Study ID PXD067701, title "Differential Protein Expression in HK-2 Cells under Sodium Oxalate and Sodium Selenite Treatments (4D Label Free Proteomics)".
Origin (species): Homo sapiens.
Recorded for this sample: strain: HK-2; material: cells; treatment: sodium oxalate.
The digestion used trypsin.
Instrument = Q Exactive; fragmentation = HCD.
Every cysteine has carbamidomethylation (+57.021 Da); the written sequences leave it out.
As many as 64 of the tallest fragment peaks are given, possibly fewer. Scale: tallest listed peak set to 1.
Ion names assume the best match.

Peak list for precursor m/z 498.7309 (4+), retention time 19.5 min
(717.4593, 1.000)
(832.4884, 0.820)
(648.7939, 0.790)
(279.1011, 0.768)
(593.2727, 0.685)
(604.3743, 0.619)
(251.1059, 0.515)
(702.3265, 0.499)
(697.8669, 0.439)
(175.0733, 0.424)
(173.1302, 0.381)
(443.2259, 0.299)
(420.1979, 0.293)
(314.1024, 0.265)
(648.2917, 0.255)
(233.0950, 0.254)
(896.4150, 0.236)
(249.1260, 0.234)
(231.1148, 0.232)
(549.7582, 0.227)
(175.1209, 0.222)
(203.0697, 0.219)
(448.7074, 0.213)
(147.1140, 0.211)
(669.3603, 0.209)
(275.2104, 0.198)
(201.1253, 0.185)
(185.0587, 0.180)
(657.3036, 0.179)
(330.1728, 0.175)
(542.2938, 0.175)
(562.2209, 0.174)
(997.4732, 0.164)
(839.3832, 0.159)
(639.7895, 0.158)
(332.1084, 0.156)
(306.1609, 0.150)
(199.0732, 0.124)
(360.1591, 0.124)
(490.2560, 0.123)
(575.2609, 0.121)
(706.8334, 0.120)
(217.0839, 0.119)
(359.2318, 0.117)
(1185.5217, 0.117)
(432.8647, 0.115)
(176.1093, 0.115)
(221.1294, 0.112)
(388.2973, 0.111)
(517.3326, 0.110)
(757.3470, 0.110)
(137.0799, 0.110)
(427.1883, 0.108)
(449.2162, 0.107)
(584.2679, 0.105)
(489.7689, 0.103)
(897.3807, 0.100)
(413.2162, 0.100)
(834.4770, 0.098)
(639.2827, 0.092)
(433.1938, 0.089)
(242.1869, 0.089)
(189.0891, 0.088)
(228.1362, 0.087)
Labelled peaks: 175.1209 y1 +R | 306.1609 y2 +M | 443.2259 y3 +H | 542.2938 y4 +V | 702.3265 y5 +C | 839.3832 y6 +H | 420.1979 y6^2 | 896.4150 y7 +G | 448.7074 y7^2 | 997.4732 y8 +T | 549.7582 y9^2 +T | 1185.5217 y10 +S | 593.2727 y10^2 | 657.3036 y11^2 +Q | 706.8334 y12^2 +V | 757.3470 y13^2 +T | 203.0697 b2 +DS | 332.1084 b3 +E | 584.2679 y10-18^2 | 648.2917 y11-18^2 | 648.7939 y11-17^2 | 185.0587 b2-18 | 314.1024 b3-18 | 562.2209 b5-18 | 175.0733 a2 | 173.1302 TV-28 internal | 189.0891 ST internal | 199.0732 SE-18 internal | 201.1253 TV internal | 217.0839 SE internal | 221.1294 FT-28 internal | 228.1362 VQ internal | 231.1148 FT-18 internal | 249.1260 FT internal
Best hit: DSEFTVQSTTGHCVHMR
ID confidence: secure
Mods: only the fixed ones; Monoisotopic mass: 1990.8625 Da; Precursor error: +16.0 ppm; Intensity explained: 52%; Cleavages seen: 15 of 16; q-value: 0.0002; Source protein: Heterogeneous nuclear ribonucleoprotein F (HNRNPF, P52597); Organism: Homo sapiens; Precursor neutral mass: 1990.894 Da